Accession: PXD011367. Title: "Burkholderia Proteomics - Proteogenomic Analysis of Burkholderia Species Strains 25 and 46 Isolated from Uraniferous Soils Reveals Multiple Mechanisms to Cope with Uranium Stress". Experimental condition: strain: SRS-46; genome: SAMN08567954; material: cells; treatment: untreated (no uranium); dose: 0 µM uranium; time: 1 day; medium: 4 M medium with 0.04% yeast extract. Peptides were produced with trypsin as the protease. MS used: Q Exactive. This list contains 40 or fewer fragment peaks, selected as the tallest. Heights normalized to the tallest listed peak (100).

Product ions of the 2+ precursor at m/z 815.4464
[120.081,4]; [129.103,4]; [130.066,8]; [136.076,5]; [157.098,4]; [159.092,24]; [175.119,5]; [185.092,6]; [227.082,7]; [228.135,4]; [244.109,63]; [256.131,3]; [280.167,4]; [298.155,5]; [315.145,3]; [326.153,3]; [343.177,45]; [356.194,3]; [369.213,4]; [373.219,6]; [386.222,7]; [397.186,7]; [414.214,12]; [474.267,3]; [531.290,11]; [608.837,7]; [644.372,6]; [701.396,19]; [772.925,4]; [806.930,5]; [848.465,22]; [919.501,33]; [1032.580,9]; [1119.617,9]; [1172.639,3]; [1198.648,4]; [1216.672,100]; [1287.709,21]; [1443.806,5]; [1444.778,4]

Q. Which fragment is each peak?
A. 175.119 -> y1+ +R; 373.219 -> y3+ +PT; 474.267 -> y4+ +T; 531.290 -> y5+ +G; 644.372 -> y6+ +L; 701.396 -> y7+ +G; 848.465 -> y8+ +F; 919.501 -> y9+ +A; 1032.580 -> y10+ +I; 1119.617 -> y11+ +S; 1216.672 -> y12+ +P; 608.837 -> y12++; 1287.709 -> y13+ +A; 1443.806 -> y15+ +GV; 244.109 -> b2+ +WG; 343.177 -> b3+ +V; 414.214 -> b4+ +A; 356.194 -> y3-NH3+; 386.222 -> a4+; 806.930 -> p-NH3++; 129.103 -> internal GV-CO; 157.098 -> internal GV; 185.092 -> internal PS; 228.135 -> internal GVA; 256.131 -> internal APS; 369.213 -> internal APSI; 120.081 -> F immonium; 159.092 -> W immonium

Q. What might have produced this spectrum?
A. WGVAPSIAFGLGTPTR [almost certain]

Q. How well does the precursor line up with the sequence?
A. The mass error is +6.6 ppm, as the calculated m/z is 815.4410.

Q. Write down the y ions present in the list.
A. y1, y3, y4, y5, y6, y7, y8, y9, y10, y11, y12, y13 and y15.